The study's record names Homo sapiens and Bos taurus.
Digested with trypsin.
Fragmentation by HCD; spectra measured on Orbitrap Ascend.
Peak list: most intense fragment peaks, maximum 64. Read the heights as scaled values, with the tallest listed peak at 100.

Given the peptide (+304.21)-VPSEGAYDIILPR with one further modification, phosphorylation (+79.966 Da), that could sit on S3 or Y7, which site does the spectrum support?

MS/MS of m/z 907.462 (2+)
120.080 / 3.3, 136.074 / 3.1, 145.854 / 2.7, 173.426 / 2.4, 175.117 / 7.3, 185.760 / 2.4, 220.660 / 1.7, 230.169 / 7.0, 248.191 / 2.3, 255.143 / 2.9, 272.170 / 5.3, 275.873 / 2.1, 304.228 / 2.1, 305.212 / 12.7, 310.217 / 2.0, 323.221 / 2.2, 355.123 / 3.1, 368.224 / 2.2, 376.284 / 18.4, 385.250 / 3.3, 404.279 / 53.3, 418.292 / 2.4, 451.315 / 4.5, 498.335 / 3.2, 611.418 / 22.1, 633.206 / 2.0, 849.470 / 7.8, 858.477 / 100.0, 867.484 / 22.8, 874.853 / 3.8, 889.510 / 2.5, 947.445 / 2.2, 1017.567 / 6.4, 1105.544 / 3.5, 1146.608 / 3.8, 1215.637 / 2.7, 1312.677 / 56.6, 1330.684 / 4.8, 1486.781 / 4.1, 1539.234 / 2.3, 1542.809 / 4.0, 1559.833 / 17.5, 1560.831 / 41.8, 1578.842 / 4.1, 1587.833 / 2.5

What is seen for y7 at 889.510, y9 at 1017.567 and y10 at 1146.608 fits S3 and does not fit Y7. The modification is located at S3, i.e. (+304.21)-VPS(+79.97)EGAYDIILPR.

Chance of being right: 0.99
Annotation: 858.477 -> precursor-H3PO4^2; 1312.677 -> y12-H3PO4; 404.279 -> b1; 611.418 -> y5; 376.284 -> a1; 305.212 -> intact tag; 175.117 -> y1; 1017.567 -> y9; 272.170 -> y2; 1146.608 -> y10; 1105.544 -> b8-H3PO4; 385.250 -> y3; 498.335 -> y4; 136.074 -> imm. Y; 255.143 -> y2-NH3; 1215.637 -> y11-H3PO4; 889.510 -> y7; 368.224 -> y3-NH3